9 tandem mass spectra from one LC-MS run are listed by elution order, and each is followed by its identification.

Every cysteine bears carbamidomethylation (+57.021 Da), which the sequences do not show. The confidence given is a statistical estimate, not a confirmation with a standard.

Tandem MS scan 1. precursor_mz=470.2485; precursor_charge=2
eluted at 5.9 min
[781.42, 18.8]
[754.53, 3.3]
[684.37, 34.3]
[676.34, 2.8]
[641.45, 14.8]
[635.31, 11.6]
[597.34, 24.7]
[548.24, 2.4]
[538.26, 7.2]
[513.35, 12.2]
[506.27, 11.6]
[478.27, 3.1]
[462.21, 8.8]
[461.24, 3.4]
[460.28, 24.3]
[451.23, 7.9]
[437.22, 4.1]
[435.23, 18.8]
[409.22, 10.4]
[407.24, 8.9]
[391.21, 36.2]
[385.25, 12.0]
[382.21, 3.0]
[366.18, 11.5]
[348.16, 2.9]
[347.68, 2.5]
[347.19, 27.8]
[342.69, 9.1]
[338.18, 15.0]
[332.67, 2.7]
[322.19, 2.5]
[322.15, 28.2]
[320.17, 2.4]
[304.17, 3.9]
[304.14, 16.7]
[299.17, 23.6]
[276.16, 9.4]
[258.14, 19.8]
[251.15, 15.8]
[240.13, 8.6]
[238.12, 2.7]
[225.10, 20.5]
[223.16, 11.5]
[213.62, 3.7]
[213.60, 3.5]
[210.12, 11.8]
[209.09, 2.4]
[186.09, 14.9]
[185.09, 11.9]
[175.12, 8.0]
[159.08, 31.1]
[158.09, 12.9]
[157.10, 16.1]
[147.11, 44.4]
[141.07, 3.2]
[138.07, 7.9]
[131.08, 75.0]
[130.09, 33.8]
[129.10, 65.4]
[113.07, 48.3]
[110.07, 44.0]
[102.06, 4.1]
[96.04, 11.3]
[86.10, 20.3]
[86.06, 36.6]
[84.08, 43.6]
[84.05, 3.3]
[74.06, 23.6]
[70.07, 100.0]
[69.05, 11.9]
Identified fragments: y(1) +K 147.11; y(2) +E 276.16; y(3) +A 347.19; y(4) +I 460.28; y(5) +H 597.34; y(5) 2+ 299.17; y(6) +S 684.37; y(6) 2+ 342.69; y(7) +P 781.42; y(7) 2+ 391.21; b(2) +GT 159.08; b(7) 2+ 332.67; y(1)-H2O 129.10; y(1)-NH3 130.09; y(2)-H2O 258.14; y(7)-H2O 2+ 382.21; b(2)-H2O 141.07; b(3)-H2O 238.12; b(5)-H2O 462.21; a(2) 131.08; p-H2O 2+ 461.24; PS-CO internal 157.10; PS internal 185.09; HI-CO internal 223.16; SH internal 225.10; HI internal 251.15; PSH-H2O internal 304.14; SHI-H2O internal 320.17; PSH internal 322.15; HIA internal 322.19; SHI internal 338.18; SHIA internal 409.22; PSHI internal 435.23; HIAE internal 451.23; PSHIA internal 506.27; PSHIAE internal 635.31; immonium P 70.07; immonium T 74.06; immonium E-H2O 84.05; immonium K-NH3 84.08; immonium L/I 86.10; immonium E 102.06; immonium H 110.07
Best candidate: GTPSHIAEK 0.99
Mods: none

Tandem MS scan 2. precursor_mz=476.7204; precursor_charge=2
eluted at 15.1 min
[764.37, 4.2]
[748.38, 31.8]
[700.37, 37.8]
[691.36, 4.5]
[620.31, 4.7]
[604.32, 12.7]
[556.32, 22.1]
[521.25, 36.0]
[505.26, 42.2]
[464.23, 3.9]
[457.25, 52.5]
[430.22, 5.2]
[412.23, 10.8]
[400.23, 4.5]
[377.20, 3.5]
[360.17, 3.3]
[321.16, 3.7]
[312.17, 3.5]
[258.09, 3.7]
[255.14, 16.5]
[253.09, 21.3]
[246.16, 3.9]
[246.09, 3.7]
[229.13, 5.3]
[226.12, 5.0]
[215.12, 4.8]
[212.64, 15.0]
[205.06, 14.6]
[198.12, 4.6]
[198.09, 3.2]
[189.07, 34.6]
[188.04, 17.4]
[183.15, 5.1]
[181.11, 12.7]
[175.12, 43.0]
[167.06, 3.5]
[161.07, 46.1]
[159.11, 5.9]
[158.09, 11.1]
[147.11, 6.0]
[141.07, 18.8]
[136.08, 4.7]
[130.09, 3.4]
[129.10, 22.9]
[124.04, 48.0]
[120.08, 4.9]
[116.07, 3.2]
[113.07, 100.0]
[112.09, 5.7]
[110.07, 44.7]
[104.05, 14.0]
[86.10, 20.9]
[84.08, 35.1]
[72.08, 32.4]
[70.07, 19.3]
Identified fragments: y(1) +R 175.12; y(2) +A 246.16; y(3) +M 377.20; y(5) +GA 505.26; y(6) +V 604.32; y(7) +S 691.36; y(8) +G 748.38; b(2) +GM(ox) 205.06; y(1)-NH3 158.09; y(2)-NH3 229.13; y(3)-NH3 360.17; y(4)-H2O 430.22; b(2)-CH4SO 141.07; b(3)-CH4SO 198.09; immonium V 72.08; immonium M 104.05; immonium R-NH3 112.09
Best candidate: GM(ox)GSVGAMAR 0.99
Mods: oxidation on M2

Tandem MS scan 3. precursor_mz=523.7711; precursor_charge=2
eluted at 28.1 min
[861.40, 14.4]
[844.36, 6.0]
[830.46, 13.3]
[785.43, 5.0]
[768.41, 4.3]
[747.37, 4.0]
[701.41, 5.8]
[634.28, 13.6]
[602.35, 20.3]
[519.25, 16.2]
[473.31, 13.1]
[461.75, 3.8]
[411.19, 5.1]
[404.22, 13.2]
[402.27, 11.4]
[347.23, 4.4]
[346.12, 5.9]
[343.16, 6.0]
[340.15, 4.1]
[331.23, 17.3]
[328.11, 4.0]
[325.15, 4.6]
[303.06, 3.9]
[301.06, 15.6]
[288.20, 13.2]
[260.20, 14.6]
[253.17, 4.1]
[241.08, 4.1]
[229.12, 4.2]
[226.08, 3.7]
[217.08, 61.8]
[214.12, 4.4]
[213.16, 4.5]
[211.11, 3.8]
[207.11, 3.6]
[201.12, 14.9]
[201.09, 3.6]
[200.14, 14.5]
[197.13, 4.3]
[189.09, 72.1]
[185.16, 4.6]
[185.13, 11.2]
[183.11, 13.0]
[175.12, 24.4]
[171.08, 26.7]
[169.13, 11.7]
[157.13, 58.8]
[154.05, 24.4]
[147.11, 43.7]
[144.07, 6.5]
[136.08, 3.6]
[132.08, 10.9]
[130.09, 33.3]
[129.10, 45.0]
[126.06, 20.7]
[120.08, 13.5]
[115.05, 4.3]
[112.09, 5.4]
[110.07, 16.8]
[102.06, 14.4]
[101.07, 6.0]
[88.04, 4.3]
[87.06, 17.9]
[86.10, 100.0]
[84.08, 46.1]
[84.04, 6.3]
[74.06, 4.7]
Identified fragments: y(1) +K 147.11; y(2) +L 260.20; y(3) +A 331.23; y(4) +A 402.27; y(5) +A 473.31; y(6) +E 602.35; y(7) +V 701.41; y(8) +E 830.46; b(2) +SE 217.08; b(3) +E 346.12; y(1)-H2O 129.10; y(1)-NH3 130.09; b(3)-H2O 328.11; a(2) 189.09; AL-CO internal 157.13; AL internal 185.13; EA internal 201.09; EV-CO internal 201.12; EV-H2O internal 211.11; AAA internal 214.12; EV internal 229.12; EAAA internal 343.16; immonium E-H2O 84.04; immonium K-NH3 84.08; immonium L/I 86.10; immonium E 102.06
Best candidate: SEEVEAAALK 0.99
Mods: none

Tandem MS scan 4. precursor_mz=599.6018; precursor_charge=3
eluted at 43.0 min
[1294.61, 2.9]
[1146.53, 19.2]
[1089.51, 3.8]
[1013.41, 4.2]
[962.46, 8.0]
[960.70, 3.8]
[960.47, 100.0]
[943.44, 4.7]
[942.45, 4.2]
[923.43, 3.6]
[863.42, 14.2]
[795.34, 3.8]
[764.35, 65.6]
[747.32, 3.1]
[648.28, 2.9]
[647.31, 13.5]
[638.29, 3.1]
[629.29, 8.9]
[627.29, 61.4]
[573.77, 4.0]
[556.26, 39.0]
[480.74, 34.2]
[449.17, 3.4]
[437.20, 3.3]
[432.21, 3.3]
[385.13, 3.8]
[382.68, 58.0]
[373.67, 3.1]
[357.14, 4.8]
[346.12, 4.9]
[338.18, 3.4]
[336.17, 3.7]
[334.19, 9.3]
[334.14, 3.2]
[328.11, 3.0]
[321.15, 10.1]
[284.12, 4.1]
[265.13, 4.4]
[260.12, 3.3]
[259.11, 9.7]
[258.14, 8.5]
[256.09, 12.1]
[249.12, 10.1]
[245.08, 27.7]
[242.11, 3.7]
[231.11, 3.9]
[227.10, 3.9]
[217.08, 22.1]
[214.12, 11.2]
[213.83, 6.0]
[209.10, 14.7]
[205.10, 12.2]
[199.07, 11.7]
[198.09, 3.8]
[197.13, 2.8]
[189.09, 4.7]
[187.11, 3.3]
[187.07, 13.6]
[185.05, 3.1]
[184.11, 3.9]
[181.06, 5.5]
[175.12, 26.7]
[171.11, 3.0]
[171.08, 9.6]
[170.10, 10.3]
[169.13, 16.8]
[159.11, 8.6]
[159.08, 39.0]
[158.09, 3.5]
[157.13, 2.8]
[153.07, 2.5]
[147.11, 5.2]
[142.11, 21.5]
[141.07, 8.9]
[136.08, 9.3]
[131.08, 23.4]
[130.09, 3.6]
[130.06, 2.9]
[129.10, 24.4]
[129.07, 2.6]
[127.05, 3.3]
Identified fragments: y(1) +R 175.12; y(2) +Y 338.18; y(4) +SM 556.26; y(5) +A 627.29; y(6) +H 764.35; y(6) 2+ 382.68; y(7) +V 863.42; y(7) 2+ 432.21; y(8) +P 960.47; y(8) 2+ 480.74; y(9) +E 1089.51; y(10) +G 1146.53; y(10) 2+ 573.77; y(11) 2+ +F 647.31; b(2) +TG 159.08; b(3) +T 260.12; y(1)-NH3 158.09; y(2)-NH3 321.15; y(6)-NH3 747.32; y(8)-NH3 943.44; b(2)-H2O 141.07; b(3)-H2O 242.11; b(4)-H2O 357.14; a(2) 131.08; PV-CO internal 169.13; GE internal 187.07; TD-CO internal 189.09; PV internal 197.13; TD-H2O internal 199.07; FG internal 205.10; HA internal 209.10; TD internal 217.08; EP internal 227.10; DE internal 245.08; GEP internal 284.12; TDE-H2O internal 328.11; EFG internal 334.14; PVH internal 334.19; TDE internal 346.12; DEFG internal 449.17; immonium Y 136.08
Best candidate: TGTDEFGEPVHASMYR 0.99
Mods: none

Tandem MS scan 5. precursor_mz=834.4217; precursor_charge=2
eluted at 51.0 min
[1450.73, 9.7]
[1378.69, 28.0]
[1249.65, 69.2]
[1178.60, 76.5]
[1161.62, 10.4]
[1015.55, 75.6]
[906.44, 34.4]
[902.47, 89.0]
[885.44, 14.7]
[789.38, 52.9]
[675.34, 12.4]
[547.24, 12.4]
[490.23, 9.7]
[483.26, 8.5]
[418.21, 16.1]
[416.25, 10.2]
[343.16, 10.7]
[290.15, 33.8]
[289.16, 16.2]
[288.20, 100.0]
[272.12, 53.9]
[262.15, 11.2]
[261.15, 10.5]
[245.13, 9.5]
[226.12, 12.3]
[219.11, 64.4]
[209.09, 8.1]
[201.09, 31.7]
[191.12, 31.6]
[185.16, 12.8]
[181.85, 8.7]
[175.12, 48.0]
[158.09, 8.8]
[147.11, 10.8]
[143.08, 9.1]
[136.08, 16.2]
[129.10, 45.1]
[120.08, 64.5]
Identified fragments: y(1) +R 175.12; y(3) +GG 289.16; y(4) +E 418.21; y(5) +E 547.24; y(6) +K 675.34; y(7) +N 789.38; y(8) +L 902.47; y(9) +I 1015.55; y(10) +Y 1178.60; y(11) +A 1249.65; y(12) +E 1378.69; b(2) +FA 219.11; b(3) +A 290.15; b(5) +EA 490.23; y(1)-NH3 158.09; y(8)-NH3 885.44; a(2) 191.12; a(3) 262.15; AA internal 143.08; AE internal 201.09; AAE internal 272.12; immonium F 120.08; immonium Y 136.08
Best candidate: FAAEAYILNKEEGGR 0.99
Mods: none

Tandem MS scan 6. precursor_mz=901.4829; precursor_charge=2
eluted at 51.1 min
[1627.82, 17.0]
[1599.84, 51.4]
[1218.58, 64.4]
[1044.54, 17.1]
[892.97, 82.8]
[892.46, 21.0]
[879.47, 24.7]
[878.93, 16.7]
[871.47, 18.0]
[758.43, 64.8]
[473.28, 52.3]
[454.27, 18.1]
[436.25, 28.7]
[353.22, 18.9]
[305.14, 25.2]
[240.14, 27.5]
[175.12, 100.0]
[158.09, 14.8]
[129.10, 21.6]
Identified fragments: y(1) +R 175.12; y(4) +AQV 473.28; y(6) +RE 758.43; b(2) +(pyro)-QK 240.14; b(3) +L 353.22; b(4) +T 454.27; b(9) 1044.54; y(1)-NH3 158.09; y(10)-NH3 1218.58; b(4)-H2O 436.25; p-H2O 2+ 892.46; p-NH3 2+ 892.97
Best candidate: (pyro)-QKLTITNFDREAQVR 0.90
Mods: cyclisation to pyroglutamate on the N-terminus

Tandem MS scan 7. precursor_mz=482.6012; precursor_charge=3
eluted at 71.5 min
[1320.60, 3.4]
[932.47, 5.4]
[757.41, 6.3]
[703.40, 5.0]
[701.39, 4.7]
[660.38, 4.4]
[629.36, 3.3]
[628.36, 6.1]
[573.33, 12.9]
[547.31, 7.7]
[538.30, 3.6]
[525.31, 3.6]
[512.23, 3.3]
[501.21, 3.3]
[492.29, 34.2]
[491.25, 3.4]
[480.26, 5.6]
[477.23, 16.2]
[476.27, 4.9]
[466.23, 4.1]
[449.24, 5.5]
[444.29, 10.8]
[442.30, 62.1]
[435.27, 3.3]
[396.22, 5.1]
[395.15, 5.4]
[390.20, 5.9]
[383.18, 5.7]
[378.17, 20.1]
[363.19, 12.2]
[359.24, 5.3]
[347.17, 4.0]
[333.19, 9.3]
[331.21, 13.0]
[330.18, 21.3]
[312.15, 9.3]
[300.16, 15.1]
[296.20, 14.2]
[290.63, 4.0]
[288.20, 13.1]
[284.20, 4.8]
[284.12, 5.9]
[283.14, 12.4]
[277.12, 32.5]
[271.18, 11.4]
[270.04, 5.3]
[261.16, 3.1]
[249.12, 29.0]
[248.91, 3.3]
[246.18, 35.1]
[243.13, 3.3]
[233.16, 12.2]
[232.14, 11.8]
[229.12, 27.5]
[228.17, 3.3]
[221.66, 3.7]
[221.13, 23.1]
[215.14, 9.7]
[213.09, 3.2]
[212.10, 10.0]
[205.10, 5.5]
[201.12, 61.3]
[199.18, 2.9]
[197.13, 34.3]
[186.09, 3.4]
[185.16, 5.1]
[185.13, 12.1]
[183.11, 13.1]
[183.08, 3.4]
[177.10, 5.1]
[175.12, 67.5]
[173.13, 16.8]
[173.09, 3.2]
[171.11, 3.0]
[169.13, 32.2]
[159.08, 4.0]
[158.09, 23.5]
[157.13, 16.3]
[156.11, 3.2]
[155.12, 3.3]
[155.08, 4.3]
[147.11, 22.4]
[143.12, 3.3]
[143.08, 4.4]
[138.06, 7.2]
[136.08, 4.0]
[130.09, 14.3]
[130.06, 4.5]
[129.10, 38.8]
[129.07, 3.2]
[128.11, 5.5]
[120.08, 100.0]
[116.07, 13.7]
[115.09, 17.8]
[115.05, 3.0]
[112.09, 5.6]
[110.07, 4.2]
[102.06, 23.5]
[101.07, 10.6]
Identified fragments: y(1) +K 147.11; y(2) +V 246.18; y(3) 2+ +V 173.13; y(4) +P 442.30; y(4) 2+ 221.66; y(6) +AD 628.36; y(7) +E 757.41; b(2) +VT 201.12; b(4) +FE 477.23; y(1)-H2O 129.10; y(1)-NH3 130.09; y(2)-H2O 228.17; y(9)-H2O 2+ 476.27; b(2)-H2O 183.11; b(3)-H2O 330.18; a(4) 449.24; ADP internal 284.12; PVV internal 296.20; VEA internal 300.16; DPV internal 312.15; FEI internal 390.20; TFEI internal 491.25; immonium E 102.06; immonium F 120.08
Best candidate: VTFEIVEADPVVK 0.99
Mods: none

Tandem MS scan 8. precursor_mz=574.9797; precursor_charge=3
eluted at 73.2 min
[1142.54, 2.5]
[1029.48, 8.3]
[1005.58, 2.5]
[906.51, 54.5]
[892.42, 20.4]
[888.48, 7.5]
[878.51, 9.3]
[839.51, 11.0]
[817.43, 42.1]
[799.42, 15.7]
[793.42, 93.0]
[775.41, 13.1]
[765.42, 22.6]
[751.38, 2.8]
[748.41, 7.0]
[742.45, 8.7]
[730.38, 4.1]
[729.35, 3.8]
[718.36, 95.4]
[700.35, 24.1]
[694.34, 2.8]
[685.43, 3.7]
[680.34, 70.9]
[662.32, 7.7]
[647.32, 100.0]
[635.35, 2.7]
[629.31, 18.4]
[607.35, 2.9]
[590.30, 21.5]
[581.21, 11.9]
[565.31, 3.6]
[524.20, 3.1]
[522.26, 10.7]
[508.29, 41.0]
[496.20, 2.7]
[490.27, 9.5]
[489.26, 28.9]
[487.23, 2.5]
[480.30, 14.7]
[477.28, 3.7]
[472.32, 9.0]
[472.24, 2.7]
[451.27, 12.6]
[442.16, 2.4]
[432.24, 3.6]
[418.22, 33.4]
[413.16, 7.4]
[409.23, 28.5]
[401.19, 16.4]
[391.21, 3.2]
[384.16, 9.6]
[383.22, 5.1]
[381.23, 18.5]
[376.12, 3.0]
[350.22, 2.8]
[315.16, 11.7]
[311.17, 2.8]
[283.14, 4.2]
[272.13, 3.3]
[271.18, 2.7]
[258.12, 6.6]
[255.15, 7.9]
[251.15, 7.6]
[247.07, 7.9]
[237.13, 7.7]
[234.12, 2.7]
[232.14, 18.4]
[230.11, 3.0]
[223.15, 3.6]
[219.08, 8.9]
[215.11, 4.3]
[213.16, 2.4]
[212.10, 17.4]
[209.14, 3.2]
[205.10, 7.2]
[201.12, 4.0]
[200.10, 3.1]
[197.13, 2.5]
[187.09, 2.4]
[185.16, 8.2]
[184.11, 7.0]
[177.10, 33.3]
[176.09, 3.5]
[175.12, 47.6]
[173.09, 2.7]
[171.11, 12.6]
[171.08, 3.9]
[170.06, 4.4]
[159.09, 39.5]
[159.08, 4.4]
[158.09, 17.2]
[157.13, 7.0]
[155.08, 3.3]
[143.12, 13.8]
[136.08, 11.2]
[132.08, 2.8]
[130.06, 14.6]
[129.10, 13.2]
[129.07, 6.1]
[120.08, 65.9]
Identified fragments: y(1) +R 175.12; y(2) +G 232.14; y(3) +W 418.22; y(4) +A 489.26; y(5) +T 590.30; y(6) +G 647.32; y(7) +A 718.36; y(8) +V 817.43; b(2) +GT 159.08; b(5) +LHV 508.29; b(6) +G 565.31; b(7) +D 680.34; b(8) +I 793.42; b(9) +I 906.51; b(10) +V 1005.58; y(1)-NH3 158.09; y(2)-NH3 215.11; y(3)-NH3 401.19; y(6)-H2O 629.31; y(6)-H2O 2+ 315.16; y(7)-H2O 700.35; y(8)-H2O 799.42; b(4)-H2O 391.21; b(7)-H2O 662.32; b(8)-H2O 775.41; b(9)-H2O 888.48; a(5) 480.30; a(8) 765.42; a(9) 878.51; AG internal 129.07; VA-CO internal 143.12; TA-H2O internal 155.08; VA internal 171.11; TA internal 173.09; IV-CO internal 185.16; HV-CO internal 209.14; AGT-H2O internal 212.10; IV internal 213.16; LH-CO internal 223.15; AGT internal 230.11; HV internal 237.13; LH internal 251.15; AW internal 258.12; VGD internal 272.13; LHV internal 350.22; TLHV internal 451.27; immonium W 159.09
Best candidate: GTLHVGDIIVAGTAWGR 0.99
Mods: none

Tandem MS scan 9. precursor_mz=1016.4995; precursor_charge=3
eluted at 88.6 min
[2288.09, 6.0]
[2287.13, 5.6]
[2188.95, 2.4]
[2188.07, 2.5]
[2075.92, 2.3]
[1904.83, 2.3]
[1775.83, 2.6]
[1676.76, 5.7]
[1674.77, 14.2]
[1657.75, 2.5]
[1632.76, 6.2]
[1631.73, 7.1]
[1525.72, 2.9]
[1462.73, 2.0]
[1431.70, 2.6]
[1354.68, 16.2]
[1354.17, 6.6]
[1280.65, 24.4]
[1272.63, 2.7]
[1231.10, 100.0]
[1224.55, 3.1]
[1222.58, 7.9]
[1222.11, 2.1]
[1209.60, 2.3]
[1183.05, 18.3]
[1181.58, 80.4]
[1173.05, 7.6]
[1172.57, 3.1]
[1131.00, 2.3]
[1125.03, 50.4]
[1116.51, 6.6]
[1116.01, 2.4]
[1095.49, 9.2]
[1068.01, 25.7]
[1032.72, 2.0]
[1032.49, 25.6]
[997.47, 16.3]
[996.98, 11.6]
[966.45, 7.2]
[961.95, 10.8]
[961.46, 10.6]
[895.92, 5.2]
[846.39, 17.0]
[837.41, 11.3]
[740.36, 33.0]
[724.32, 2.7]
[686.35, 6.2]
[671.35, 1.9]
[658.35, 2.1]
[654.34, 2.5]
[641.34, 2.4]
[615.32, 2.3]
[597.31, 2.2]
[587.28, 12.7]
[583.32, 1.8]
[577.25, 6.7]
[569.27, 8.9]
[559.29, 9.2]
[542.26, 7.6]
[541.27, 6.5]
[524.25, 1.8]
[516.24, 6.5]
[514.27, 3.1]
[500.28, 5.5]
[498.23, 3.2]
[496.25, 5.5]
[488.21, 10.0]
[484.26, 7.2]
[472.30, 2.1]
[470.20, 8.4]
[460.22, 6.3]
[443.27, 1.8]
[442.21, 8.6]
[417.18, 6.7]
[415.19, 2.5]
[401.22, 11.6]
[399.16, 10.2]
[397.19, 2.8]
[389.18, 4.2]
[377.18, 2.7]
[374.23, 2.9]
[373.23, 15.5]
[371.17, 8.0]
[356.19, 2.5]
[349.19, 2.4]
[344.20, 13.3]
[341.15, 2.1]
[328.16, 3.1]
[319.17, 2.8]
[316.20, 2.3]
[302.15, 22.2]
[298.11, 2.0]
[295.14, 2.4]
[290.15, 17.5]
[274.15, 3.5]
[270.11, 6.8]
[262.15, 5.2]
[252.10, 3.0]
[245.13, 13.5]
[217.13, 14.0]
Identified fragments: y(2) +DR 290.15; y(5) +GTE 577.25; y(6) +F 724.32; y(7) +L 837.41; y(8) +E 966.45; y(9) +E 1095.49; y(10) +E 1224.55; y(12) 2+ +RV 740.36; y(14) 2+ +PD 846.39; y(15) 2+ +V 895.92; y(16) 2+ +M 961.46; y(17) 2+ +A 996.98; y(18) 2+ +A 1032.49; y(19) 2+ +A 1068.01; y(20) 2+ +N 1125.03; y(21) 2+ +L 1181.58; y(22) 2+ +V 1231.10; y(23) 2+ +V 1280.65; y(24) 2+ +F 1354.17; b(4) 341.15; b(5) +F 488.21; b(6) +V 587.28; b(7) +V 686.35; y(14)-NH3 1674.77; y(20)-H2O 2+ 1116.01; y(20)-NH3 2+ 1116.51; y(21)-H2O 2+ 1172.57; y(21)-NH3 2+ 1173.05; y(22)-H2O 2+ 1222.11; y(22)-NH3 2+ 1222.58; b(5)-H2O 470.20; b(6)-H2O 569.27; a(5) 460.22; a(6) 559.29; PF-CO internal 217.13; PF internal 245.13; DGP internal 270.11; GPF internal 302.15; NAAA internal 328.16; PFV internal 344.20; GPFV internal 401.22; DGPF internal 417.18; RVEE internal 514.27
Best candidate: ADGPFVVLNAAAMVPDRVEEELFGTEDR 0.99
Mods: none

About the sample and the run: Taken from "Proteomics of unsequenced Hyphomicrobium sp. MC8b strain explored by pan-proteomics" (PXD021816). The specimen is from Hyphomicrobium sp. MC8b. Conditions of this sample: strain: MC8b; material: cells; medium: mineral minimal medium; time: exponential phase; genome: PRJEB40967. Protein digestion was performed with trypsin. Which instrument? Q Exactive HF.